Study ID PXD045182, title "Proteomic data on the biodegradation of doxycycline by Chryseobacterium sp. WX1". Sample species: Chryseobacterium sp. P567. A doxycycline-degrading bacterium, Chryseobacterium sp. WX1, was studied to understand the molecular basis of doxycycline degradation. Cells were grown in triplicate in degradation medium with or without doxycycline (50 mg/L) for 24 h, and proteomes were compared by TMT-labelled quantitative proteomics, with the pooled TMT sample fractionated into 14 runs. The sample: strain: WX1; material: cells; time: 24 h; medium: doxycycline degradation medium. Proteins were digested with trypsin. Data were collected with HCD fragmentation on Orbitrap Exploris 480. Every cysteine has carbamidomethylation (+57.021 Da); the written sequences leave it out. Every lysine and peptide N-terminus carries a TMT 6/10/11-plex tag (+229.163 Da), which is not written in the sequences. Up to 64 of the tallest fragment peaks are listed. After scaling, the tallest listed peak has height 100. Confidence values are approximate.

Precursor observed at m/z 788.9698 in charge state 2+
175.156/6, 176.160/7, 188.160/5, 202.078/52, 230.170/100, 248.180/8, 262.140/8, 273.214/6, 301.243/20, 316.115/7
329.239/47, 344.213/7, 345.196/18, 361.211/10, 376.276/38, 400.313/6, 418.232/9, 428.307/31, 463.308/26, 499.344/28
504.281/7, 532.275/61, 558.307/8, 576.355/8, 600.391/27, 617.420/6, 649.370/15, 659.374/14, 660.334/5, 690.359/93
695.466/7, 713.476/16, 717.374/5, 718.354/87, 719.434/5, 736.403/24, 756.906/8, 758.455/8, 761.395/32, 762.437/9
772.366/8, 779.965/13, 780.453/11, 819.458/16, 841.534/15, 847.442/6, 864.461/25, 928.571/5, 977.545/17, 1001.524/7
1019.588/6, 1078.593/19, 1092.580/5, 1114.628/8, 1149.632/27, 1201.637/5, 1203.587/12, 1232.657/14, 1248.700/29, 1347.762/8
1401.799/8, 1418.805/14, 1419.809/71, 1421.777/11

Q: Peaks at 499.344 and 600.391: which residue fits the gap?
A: The interval measures 101.047 and matches threonine (T), residue mass 101.048.

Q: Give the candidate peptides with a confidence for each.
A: VVATLQSGQ(+0.98)SK (very high)

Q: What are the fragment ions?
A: cleaved tag at 230.17, b1 at 329.24, y1 at 376.28, b2 at 428.31, y10 at 1248.70, b3 at 499.34, b4 at 600.39, y9 at 1149.63, y2 at 463.31, y6 at 864.46, y5 at 736.40, a1 at 301.24, y8 at 1078.59, y7 at 977.55, b5 at 713.48, b6 at 841.53, y4 at 649.37, parent-H2O^2 at 779.97, parent-NH3^2 at 780.45, b9 at 1114.63, b5-H2O at 695.47, y6-NH3 at 847.44, a2 at 400.31, b7 at 928.57

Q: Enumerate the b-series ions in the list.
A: b1, b2, b3, b4, b5, b6, b7 and b9.

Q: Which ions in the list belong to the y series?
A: y1, y2, y4, y5, y6, y7, y8, y9 and y10.

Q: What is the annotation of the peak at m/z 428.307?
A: Assignment for m/z 428.307: b2, i.e. the first 2 residues (VV), charge 1+.